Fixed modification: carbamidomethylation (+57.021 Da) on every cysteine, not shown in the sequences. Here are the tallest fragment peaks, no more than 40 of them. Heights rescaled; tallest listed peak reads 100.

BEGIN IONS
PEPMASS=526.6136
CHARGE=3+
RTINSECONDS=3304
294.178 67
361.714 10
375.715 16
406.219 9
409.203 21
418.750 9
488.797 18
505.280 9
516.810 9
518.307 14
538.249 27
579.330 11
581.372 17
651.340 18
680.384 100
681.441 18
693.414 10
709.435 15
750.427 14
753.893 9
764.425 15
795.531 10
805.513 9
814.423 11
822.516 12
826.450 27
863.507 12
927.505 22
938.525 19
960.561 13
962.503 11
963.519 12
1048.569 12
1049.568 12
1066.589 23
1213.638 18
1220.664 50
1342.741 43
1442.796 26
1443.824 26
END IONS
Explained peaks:
- 294.178: y2 +FK
- 409.203: y3 +D
- 538.249: y4 +E
- 651.340: y5 +I
- 764.425: y6 +L
- 962.503: y8 +PT
- 680.384: y11^2 +QLR
- 753.893: y12^2 +M(+15.99)
- 814.423: b7
- 927.505: b8 +L
- 1342.741: y11-NH3
- 1442.796: y12-CH4SO
- 750.427: b7-CH4SO
- 863.507: b8-CH4SO
- 1220.664: b11-CH4SO
- 505.280: precursor-CH4SO^3
Peptide matches: {"AM(+15.99)QLRPTLIEDFK": "99%"}
Chemical formula: C70H116N18O21S; Monoisotopic mass: 1576.8283 Da; Precursor mass error: -5.9 ppm; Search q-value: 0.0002; Neutral mass: 1576.819 Da; Order not shown by the fragments: Q3-R5, P6-T7, F12-K13

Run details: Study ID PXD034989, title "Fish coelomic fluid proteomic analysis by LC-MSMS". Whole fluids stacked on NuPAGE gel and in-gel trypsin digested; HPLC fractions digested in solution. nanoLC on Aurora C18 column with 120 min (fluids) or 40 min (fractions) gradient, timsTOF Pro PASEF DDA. Protein cleavage by trypsin. Acquisition was done on timsTOF Pro.